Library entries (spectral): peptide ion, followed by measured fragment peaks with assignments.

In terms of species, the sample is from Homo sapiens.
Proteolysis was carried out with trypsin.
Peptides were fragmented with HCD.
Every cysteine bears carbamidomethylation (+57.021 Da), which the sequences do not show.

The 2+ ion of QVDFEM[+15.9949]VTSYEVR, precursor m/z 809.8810
120.08 38 imm F
136.08 5 imm Y
138.09 4
155.12 6
175.12 20 y1
182.13 15
183.11 31
200.14 57 a2
210.13 12 b2-H2O
211.11 13 b2-NH3
228.14 17 b2
235.11 9 int(DF-CO)
259.08 3 int(EM[+15.9949]-H2O)
263.10 5 int(DF)
274.19 33 y2
277.09 6 int(EM[+15.9949])
277.12 11 int(FE)
294.95 3
325.15 19 b3-H2O
326.14 18 b3-NH3
343.16 11 b3
348.16 3 int(M[+15.9949]VT)
392.15 9 int(DFE)
403.23 15 y3
424.16 10 int(FEM[+15.9949])
444.23 5
445.21 14
472.22 6 b4-H2O
473.21 16 b4-NH3
539.18 10 int(DFEM[+15.9949])
566.30 16 y4
601.27 9 b5-H2O
602.25 16 b5-NH3
606.80 3 y10-CH4SO++
619.27 3 b5
620.79 5
638.80 3 y10++
653.33 39 y5
664.31 3
685.29 3
693.27 3
731.28 4
736.37 4 y6-H2O
737.35 3 y6-NH3
749.29 11 b6-NH3
754.38 100 y6
760.37 4
768.88 52
778.38 4
791.87 7
800.87 77 precursor-H2O++
853.45 50 y7
936.48 32 y8-CH4SO
1000.48 39 y8
1047.51 3
1065.53 26 y9-CH4SO
1111.51 5
1129.53 27 y9
1212.60 13 y10-CH4SO
1263.56 3
1276.59 13 y10
1327.63 40 y11-CH4SO
1391.63 43 y11
1490.69 3 y12
P(correct): 0.99

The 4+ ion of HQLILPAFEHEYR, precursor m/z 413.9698
120.08 32 imm F
129.10 4
130.07 19
136.07 4
136.08 74 imm Y
141.10 34 int(PA-CO)
155.09 12
169.10 41 int(PA)
175.12 26 y1
191.12 11
199.18 66 int(LI-CO)
219.15 17
220.15 23
221.10 4
227.18 19 int(LI)
232.65 22
247.11 25
247.14 5
248.15 9
249.10 14 b2-NH3
249.12 7
249.16 10
251.15 5
265.12 5
266.12 58 b2
277.16 23
277.66 23
288.20 4
302.64 19 y4++
316.16 10 int(PAF)
331.65 4
333.71 5
334.21 14
338.18 39 y2
344.17 13
345.22 13
350.17 24 y8+++
361.20 52 b3-H2O
379.16 4
379.21 83 b3
387.27 16
390.25 8
390.75 13
416.26 13
440.70 25 y6++
445.21 5 int(PAFE)
460.25 8
464.30 16
467.22 26 y3
472.28 17
476.22 34 y7++
492.29 82 b4
502.30 17
524.75 67 y8++
553.32 16
601.37 100
604.28 40 y4
656.33 4
666.41 4
667.41 12
714.45 10
733.32 36 y5
880.39 46 y6
951.43 29 y7
P(correct): 0.99